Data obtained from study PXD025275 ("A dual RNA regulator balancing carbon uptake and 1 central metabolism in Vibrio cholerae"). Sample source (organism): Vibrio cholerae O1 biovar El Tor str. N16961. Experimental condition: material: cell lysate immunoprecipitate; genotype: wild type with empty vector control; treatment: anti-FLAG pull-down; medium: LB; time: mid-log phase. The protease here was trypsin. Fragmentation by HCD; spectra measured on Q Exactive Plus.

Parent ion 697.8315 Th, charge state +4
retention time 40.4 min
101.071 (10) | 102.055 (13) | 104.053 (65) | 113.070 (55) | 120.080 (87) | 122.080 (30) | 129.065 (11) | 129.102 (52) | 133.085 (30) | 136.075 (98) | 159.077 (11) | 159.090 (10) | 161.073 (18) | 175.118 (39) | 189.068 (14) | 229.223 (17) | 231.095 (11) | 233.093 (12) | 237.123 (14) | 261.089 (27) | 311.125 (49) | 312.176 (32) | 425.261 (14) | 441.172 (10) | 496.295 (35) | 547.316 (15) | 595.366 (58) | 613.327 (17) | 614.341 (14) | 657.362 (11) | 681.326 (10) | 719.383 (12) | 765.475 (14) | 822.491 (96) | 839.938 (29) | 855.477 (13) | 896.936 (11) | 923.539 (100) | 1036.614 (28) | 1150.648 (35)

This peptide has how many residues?
Its length is 25 residues.

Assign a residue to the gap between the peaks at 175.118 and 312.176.
The observed gap, 137.058, agrees with the residue mass of histidine (H), 137.059.

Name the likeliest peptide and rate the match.
  GMMEEAGFEQTTYYNLTGGIVALHR (prob. 99%)

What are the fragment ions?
{"immonium Q": 101.071, "immonium E": 102.055, "immonium M": 104.053, "immonium F": 120.080, "internal AG": 129.065, "immonium Y": 136.075, "internal TG": 159.077, "a2": 161.073, "y1": 175.118, "b2": 189.068, "internal ME-CO": 233.093, "internal ME": 261.089, "y2": 312.176, "y3": 425.261, "internal YYN": 441.172, "y4": 496.295, "y5": 595.366, "y12^2": 657.362, "y7": 765.475, "y8": 822.491, "y15^2": 839.938, "y9": 923.539, "y10": 1036.614, "y11": 1150.648}

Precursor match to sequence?
-1.0 ppm, based on a calculated m/z of 697.8322.

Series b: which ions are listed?
b2.